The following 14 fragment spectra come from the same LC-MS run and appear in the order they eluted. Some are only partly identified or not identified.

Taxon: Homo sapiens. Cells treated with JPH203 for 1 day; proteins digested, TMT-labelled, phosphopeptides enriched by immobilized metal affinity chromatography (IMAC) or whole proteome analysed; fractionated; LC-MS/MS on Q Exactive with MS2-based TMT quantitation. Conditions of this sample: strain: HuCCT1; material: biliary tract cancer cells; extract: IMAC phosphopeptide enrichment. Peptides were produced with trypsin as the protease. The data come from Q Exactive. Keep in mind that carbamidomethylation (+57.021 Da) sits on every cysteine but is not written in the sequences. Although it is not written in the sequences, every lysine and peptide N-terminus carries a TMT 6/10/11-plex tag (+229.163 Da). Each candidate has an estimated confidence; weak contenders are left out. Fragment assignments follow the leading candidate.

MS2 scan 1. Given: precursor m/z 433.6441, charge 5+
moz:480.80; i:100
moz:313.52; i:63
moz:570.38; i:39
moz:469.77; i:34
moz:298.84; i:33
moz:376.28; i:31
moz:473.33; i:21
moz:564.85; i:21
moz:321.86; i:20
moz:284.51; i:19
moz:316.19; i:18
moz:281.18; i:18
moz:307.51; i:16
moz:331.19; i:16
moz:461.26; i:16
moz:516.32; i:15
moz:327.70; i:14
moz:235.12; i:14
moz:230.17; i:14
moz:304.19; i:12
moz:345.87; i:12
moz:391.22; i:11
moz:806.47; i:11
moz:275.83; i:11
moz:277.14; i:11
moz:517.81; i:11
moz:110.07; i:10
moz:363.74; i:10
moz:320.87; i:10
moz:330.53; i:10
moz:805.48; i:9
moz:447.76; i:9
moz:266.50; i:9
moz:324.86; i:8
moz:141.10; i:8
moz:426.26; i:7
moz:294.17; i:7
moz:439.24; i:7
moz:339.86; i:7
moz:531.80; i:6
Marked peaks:
y1 +K 376.28
y2 +P 473.33
y3 +P 570.38
y4(2+) +R 363.74
y6(2+) +PH 480.80
y6(3+) 320.87
y7(2+) +A 516.32
y8(2+) +P 564.85
b3-NH3(2+) 327.70
b5-H2O(2+) 426.26
b6-H3PO4(2+) 469.77
int. PH 235.12
int. HR 294.17
int. PHR 391.22
imm H 110.07
intact tag 230.17
Peptide: RERPTS[+79.9663]PAPHRPPK, probability 60%; else RERPT[+79.9663]SPAPHRPPK, probability 35%

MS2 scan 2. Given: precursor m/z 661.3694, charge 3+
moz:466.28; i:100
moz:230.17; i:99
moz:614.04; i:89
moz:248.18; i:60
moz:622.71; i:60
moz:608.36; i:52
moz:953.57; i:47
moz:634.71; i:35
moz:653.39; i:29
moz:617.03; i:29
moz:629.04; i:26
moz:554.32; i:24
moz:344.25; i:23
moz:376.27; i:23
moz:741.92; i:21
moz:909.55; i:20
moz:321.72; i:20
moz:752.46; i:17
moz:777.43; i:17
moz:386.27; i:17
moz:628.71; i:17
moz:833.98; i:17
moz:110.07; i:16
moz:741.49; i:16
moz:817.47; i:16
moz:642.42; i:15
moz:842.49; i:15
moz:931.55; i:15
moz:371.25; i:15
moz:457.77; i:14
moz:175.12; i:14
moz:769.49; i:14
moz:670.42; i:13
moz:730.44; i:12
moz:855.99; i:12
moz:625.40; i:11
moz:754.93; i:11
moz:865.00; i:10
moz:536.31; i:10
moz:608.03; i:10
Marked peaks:
y1 +K 376.27
y6 931.55
y6(2+) 466.28
b1 +R 386.27
b4 +ANV 670.42
b5 +V 769.49
y4-NH3 730.44
y5-NH3 817.47
y6-NH3(2+) 457.77
b3-NH3 554.32
b4-NH3 653.39
b5-NH3 752.46
b7-H3PO4 953.57
b12-H3PO4(2+) 754.93
a4 642.42
a5 741.49
p-H3PO4(3+) 628.71
intact tag 230.17
p-H3PO4(3+) 13C 629.04
Peptide: RANVVTT[+79.9663]PSTNRK, probability 80%; else RANVVT[+79.9663]TPSTNRK, probability 10%

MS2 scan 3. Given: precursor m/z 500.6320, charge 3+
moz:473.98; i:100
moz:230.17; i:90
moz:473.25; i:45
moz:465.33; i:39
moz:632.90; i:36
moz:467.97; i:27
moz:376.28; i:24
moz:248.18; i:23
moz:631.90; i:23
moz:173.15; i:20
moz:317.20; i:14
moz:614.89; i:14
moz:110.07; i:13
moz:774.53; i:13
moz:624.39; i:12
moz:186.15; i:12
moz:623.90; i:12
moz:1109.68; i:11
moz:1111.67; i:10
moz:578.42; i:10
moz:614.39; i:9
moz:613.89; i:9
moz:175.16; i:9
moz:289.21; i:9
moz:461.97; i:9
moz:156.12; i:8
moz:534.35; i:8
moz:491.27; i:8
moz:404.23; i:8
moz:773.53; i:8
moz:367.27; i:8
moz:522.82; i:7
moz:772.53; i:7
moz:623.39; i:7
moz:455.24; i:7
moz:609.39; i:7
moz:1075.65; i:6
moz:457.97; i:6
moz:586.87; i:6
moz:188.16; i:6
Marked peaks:
y1 +K 376.28
y2(2+) +K 367.27
y4(2+) +PV 465.33
b1 +S 317.20
b2 +S 404.23
b3-H3PO4 473.25
a1 289.21
p-H3PO4(3+) 467.97
intact tag 230.17
Peptide: SSS[+79.9663]PVKK, probability 98%

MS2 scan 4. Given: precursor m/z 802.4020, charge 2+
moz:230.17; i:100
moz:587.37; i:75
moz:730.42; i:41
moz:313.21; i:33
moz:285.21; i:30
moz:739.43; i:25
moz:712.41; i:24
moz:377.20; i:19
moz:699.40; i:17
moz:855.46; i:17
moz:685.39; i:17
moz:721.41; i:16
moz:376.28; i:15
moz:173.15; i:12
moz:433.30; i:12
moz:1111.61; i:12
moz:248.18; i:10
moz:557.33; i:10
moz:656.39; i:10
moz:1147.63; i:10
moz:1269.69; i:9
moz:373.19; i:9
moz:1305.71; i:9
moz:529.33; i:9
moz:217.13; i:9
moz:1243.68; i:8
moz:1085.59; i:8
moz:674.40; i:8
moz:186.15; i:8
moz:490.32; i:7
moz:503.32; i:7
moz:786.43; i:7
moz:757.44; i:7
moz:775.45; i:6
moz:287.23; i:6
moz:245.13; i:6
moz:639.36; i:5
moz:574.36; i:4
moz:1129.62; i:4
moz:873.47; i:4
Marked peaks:
y1 +K 376.28
y2 +G 433.30
y3 +G 490.32
y4 +P 587.37
y5 +S 674.40
b1 +M[+15.9949] 377.20
y5-H2O 656.39
y6-H3PO4 757.44
y9-H3PO4 1129.62
b3-CH4SO 557.33
b4-CH4SO 685.39
int. PFQ 373.19
intact tag 230.17
Peptide: M[+15.9949]PFQT[+79.9663]SPGGK, probability 60%; else M[+15.9949]PFQTS[+79.9663]PGGK, probability 40%

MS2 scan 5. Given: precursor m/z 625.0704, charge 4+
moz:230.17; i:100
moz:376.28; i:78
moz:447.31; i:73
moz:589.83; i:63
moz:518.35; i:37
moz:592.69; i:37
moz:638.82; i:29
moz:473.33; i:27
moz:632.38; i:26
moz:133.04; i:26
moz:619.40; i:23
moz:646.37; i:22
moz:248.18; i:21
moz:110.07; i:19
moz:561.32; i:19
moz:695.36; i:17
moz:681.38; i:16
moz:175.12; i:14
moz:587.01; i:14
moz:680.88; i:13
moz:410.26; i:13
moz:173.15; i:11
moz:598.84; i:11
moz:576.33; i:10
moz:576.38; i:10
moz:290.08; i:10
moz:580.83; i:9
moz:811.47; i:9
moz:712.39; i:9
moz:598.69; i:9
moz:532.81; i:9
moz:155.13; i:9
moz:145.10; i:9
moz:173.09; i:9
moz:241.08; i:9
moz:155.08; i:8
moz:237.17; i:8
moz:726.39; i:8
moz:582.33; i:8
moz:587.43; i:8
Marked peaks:
y1 +K 376.28
y2 +A 447.31
y3 +A 518.35
y4 +T 619.40
b1 +K 587.43
b8(2+) 638.82
b9(2+) +L 695.36
b3-H3PO4(2+) 410.26
b6-H3PO4(2+) 532.81
b7-H3PO4(2+) 561.32
b8-H3PO4(2+) 589.83
b9-H3PO4(2+) 646.37
b10-H3PO4(2+) 726.39
int. AT-CO 145.10
int. AT-H2O 155.08
int. AT 173.09
int. CE 290.08
imm C(cam) 133.04
intact tag 230.17
Peptide: KYS[+79.9663]ASSGGLCEEATAAK, probability 90%; else KYSAS[+79.9663]SGGLCEEATAAK, probability 5%

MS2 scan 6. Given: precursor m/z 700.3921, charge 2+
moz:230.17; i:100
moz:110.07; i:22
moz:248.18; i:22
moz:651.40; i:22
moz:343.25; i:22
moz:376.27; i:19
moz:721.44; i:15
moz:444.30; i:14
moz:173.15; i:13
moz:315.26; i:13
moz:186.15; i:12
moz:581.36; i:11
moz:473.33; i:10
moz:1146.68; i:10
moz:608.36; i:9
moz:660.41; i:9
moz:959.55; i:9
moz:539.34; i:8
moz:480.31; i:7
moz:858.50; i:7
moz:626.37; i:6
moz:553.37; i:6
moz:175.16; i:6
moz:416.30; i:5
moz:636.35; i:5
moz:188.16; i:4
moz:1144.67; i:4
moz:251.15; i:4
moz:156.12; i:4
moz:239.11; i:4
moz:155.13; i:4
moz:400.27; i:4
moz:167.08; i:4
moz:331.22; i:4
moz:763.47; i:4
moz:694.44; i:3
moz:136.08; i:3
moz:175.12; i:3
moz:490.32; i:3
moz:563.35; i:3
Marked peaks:
y1 +K 376.27
y2 +Y 539.34
b1 +L 343.25
b2 +T 444.30
b3 +H 581.36
b4 +L 694.44
y3-H3PO4 608.36
y4-H3PO4 721.44
y5-H3PO4 858.50
y6-H3PO4 959.55
b3-H2O 563.35
b5-H3PO4 763.47
a1 315.26
a2 416.30
a3 553.37
p-H3PO4(2+) 651.40
int. TH 239.11
int. HL 251.15
imm H 110.07
imm Y 136.08
intact tag 230.17
Peptide: LTHLS[+79.9663]YK, probability 99%

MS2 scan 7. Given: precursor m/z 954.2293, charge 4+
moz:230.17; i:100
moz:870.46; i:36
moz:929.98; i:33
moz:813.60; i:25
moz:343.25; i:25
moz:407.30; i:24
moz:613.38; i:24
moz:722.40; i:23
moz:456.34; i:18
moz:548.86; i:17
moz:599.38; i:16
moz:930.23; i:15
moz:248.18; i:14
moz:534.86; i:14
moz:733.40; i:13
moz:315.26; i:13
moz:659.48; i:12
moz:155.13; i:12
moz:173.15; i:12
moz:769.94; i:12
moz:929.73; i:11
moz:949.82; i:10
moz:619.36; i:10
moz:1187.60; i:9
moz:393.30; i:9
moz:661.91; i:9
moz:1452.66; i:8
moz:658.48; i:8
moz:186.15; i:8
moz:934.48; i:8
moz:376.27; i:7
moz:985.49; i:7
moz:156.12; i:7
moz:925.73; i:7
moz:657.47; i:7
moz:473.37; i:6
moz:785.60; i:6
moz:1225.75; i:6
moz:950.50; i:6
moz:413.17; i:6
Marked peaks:
y3 +KQD 619.36
y4 +N 733.40
y5 +H 870.46
y6 +D 985.49
y8(2+) +TK 722.40
b1 +L 343.25
b2 +L 456.34
b3 +K 813.60
b3(2+) 407.30
b6(2+) +PGE 548.86
b7 +E 1225.75
b7(2+) 613.38
b8(2+) +P 661.91
b10(2+) +SE 769.94
b13-H3PO4(2+) 950.50
a1 315.26
a3 785.60
p-H3PO4(4+) 929.73
int. PGEE 413.17
intact tag 230.17
p-H3PO4(4+) 13C 929.98
p-H3PO4(4+) 13C2 930.23
Peptide: LLKPGEEPSEYT[+79.9663]DEEDTKDHNKQD, probability 55%; else LLKPGEEPSEY[+79.9663]TDEEDTKDHNKQD, probability 30%; else LLKPGEEPS[+79.9663]EYTDEEDTKDHNKQD, probability 15%

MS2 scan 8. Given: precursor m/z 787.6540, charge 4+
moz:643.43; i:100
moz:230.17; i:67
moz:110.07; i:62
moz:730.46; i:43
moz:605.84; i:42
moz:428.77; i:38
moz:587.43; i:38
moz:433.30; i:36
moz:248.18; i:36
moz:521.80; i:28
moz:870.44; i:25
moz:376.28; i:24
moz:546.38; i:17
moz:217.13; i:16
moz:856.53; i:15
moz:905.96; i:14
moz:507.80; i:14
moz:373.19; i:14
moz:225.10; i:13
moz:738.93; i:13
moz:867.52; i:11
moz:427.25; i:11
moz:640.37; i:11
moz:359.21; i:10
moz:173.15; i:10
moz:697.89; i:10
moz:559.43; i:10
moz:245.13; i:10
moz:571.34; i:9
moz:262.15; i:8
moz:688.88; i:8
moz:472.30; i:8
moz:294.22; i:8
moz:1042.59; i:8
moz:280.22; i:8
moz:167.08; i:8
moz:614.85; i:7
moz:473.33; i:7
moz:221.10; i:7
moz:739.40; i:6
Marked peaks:
y1 +K 376.28
y2 +G 433.30
y3 +L 546.38
y4 +P 643.43
y5 +S 730.46
y6 +H 867.52
b1 +K 587.43
b1(2+) 294.22
b4 +PGD 856.53
b4(2+) 428.77
b6 +GE 1042.59
b6(2+) 521.80
b7(2+) +V 571.34
b8-H3PO4(2+) 605.84
b10-H3PO4(2+) 697.89
b13-H3PO4(2+) 870.44
b14-H3PO4(2+) 905.96
a1 559.43
int. PF-CO 217.13
int. HS 225.10
int. PF 245.13
int. PFQ 373.19
imm H 110.07
intact tag 230.17
Peptide: KPGDGEVS[+79.9663]PSTEDAPFQHSPLGK, probability 90%; else KPGDGEVSPS[+79.9663]TEDAPFQHSPLGK, probability 5%

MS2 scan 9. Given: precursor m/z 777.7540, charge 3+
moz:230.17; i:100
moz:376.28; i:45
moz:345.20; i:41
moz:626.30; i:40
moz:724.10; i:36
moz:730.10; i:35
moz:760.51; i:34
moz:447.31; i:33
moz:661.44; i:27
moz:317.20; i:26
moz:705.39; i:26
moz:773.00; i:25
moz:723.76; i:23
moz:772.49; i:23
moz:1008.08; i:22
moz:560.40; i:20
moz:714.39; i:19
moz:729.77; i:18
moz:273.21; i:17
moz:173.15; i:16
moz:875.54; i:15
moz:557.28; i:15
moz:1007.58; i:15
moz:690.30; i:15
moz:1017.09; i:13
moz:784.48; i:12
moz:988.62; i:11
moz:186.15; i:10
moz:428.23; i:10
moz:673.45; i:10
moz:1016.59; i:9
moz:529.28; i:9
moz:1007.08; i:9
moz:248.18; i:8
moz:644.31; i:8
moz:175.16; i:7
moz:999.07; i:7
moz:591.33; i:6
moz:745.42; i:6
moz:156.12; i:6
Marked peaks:
y1 +K 376.28
y2 +A 447.31
y3 +L 560.40
y4 +T 661.44
y5 +V 760.51
y6 +D 875.54
y7 +L 988.62
y8(2+) +K 673.45
y10(2+) +PT 772.49
b1 +D 345.20
b2-CH4SO 428.23
b3-CH4SO 557.28
b4-H3PO4 690.30
a1 317.20
int. PTKLD 784.48
intact tag 230.17
y10(2+) 13C 773.00
Peptide: DM[+15.9949]ES[+79.9663]PTKLDVTLAK, probability 99%

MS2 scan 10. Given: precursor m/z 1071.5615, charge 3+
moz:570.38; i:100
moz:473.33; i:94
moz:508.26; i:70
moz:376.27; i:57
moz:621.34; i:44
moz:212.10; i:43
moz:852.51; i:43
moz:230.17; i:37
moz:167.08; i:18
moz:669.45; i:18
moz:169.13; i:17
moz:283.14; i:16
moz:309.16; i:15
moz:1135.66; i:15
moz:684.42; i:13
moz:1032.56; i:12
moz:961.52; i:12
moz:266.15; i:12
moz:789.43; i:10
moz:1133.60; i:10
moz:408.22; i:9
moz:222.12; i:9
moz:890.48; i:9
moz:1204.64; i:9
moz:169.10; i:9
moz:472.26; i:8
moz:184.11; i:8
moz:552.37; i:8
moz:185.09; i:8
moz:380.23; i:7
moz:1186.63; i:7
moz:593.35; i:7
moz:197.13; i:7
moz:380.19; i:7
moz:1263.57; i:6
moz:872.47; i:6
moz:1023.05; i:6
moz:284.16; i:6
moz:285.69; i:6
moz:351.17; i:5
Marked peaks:
y1 +K 376.27
y2 +P 473.33
y3 +P 570.38
y3(2+) 285.69
y4 +N 684.42
y6 +PA 852.51
y9 +PSV 1135.66
b2 +YD 508.26
b3 +I 621.34
b5 +PA 789.43
b6 +T 890.48
b7 +A 961.52
b8 +A 1032.56
b9 +T 1133.60
b10 +A 1204.64
y3-H2O 552.37
b6-H2O 872.47
b10-H2O 1186.63
a3 593.35
int. PS-H2O 167.08
int. PA 169.10
int. PV-CO 169.13
int. PN-CO 184.11
int. PS 185.09
int. PV 197.13
int. PN 212.10
int. VPS-H2O 266.15
int. PAN 283.14
int. VPS 284.16
int. PNP 309.16
int. PANP 380.19
int. PNPV 408.22
intact tag 230.17
Peptide: YDIPATAATATS[+79.9663]PTPNPVPSVPANPPK, probability 65%; else YDIPATAATATSPT[+79.9663]PNPVPSVPANPPK, probability 30%; else YDIPATAATAT[+79.9663]SPTPNPVPSVPANPPK, probability 5%

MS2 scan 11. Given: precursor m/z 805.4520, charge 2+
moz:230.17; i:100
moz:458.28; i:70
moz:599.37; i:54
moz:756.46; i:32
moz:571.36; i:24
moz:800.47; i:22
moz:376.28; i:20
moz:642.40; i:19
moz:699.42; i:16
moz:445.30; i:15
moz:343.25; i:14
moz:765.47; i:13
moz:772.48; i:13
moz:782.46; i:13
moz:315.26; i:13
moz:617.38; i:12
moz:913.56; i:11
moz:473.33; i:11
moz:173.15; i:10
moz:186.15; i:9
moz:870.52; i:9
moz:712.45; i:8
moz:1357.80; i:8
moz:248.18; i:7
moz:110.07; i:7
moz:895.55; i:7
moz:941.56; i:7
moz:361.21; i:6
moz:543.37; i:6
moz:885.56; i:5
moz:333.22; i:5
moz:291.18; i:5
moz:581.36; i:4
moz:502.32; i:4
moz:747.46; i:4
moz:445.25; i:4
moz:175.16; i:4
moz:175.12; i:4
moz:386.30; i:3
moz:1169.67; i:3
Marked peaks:
y1 +K 376.28
b1 +L 343.25
b2 +D 458.28
b3 +L 571.36
b4 +A 642.40
b5 +G 699.42
b6 +T 800.47
b7 +L 913.56
y2-H3PO4 445.30
y3-H3PO4 502.32
y4-H3PO4 599.37
y5-H3PO4 712.45
y7-H3PO4 870.52
y8-H3PO4 941.56
y10-H3PO4 1169.67
b6-H2O 782.46
b7-H2O 895.55
a1 315.26
a3 543.37
a6 772.48
a7 885.56
p-H3PO4(2+) 756.46
intact tag 230.17
Peptide: LDLAGTLPGS[+79.9663]K, probability 99%

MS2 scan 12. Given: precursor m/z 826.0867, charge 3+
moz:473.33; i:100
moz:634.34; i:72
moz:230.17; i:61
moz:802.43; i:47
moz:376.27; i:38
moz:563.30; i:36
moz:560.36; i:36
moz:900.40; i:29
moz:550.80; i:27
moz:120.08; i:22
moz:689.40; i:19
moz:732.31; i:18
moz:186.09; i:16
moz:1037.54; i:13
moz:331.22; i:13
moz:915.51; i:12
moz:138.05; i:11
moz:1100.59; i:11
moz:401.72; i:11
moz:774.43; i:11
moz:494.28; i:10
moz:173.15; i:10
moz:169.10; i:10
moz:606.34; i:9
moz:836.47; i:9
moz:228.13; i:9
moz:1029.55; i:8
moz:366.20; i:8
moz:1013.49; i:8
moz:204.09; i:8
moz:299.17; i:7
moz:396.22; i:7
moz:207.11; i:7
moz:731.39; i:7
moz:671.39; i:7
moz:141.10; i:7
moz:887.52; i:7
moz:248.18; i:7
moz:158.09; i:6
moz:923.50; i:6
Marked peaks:
y1 +K 376.27
y2 +P 473.33
y3 +S 560.36
y4 +E 689.40
y5 +F 836.47
y6 +S 923.50
y8 +GG 1037.54
b1 +T 331.22
b2 +Y 494.28
b4 +S[+79.9663]A 732.31
b6 +PA 900.40
b7 +I 1013.49
y4-H2O 671.39
b3-H3PO4 563.30
b4-H3PO4 634.34
b5-H3PO4 731.39
b6-H3PO4 802.43
b7-H3PO4 915.51
b8-H3PO4 1029.55
b9-H3PO4 1100.59
int. AP-CO 141.10
int. NA-CO 158.09
int. AP 169.10
int. NA 186.09
int. IN 228.13
int. AIN 299.17
int. PAIN 396.22
imm F 120.08
intact tag 230.17
Peptide: TYS[+79.9663]APAINAIQGGSFESPK, probability 99%

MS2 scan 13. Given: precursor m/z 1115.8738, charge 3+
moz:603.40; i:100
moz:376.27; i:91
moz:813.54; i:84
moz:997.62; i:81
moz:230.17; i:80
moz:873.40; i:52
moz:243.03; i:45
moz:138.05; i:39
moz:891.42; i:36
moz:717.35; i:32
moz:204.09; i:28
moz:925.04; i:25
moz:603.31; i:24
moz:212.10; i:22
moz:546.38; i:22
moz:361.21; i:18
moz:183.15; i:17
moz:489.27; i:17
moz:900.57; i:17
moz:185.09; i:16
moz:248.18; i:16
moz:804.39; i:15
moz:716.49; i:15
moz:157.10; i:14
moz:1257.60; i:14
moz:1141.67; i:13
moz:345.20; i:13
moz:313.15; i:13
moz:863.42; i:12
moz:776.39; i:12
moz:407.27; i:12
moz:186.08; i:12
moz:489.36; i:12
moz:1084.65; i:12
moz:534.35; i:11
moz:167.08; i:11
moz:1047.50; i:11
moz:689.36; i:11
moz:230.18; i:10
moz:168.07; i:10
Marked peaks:
y1 +K 376.27
y2 +I 489.36
y3 +G 546.38
y4 +G 603.40
y5 +L 716.49
y6 +P 813.54
y6(2+) 407.27
y7 +S 900.57
y8 +P 997.62
y9 +S 1084.65
y10 +G 1141.67
b1 +M 361.21
b2 +Q 489.27
b3 +N 603.31
b4 +N 717.35
b5 +S 804.39
b6 +S 891.42
b6-H2O 873.40
b10-H3PO4 1257.60
a4 689.36
a5 776.39
a6 863.42
int. SP-CO 157.10
int. SP-H2O 167.08
int. SP 185.09
int. PN 212.10
int. PNT 313.15
intact tag 230.17
Peptide: MQNNSSPSIS[+79.9663]PNTSFTSDGSPSPLGGIK, probability 60%; else MQNNSSPS[+79.9663]ISPNTSFTSDGSPSPLGGIK, probability 20%

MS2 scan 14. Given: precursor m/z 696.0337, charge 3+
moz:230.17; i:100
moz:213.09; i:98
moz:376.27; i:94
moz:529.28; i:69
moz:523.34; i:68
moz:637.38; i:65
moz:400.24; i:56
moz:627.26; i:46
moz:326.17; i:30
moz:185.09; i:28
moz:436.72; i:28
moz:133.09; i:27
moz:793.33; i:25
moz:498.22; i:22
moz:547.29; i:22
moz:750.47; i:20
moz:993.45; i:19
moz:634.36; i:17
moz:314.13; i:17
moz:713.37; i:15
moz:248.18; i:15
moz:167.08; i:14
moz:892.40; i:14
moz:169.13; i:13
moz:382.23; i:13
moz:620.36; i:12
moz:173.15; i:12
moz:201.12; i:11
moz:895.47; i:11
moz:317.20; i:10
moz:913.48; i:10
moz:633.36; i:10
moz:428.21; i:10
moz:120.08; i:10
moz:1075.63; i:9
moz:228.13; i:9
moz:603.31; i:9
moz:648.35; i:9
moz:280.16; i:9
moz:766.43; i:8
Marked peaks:
y1 +K 376.27
y2 +F 523.34
y3 +N 637.38
y4 +L 750.47
y7 +PDL 1075.63
b1 +S 317.20
b2 +T[+79.9663] 498.22
b3 +E 627.26
y3-NH3 620.36
b2-H3PO4 400.24
b3-H3PO4 529.28
b5-H3PO4 713.37
b5-H2O 793.33
b6-H2O 892.40
b7-H3PO4 913.48
b7-H2O 993.45
int. PS-H2O 167.08
int. PS 185.09
int. VT 201.12
int. PD 213.09
int. LN 228.13
int. EPS 314.13
int. PDL 326.17
imm F 120.08
intact tag 230.17
Peptide: ST[+79.9663]EPSVTPDLLNFK, probability 90%; else S[+79.9663]TEPSVTPDLLNFK, probability 5%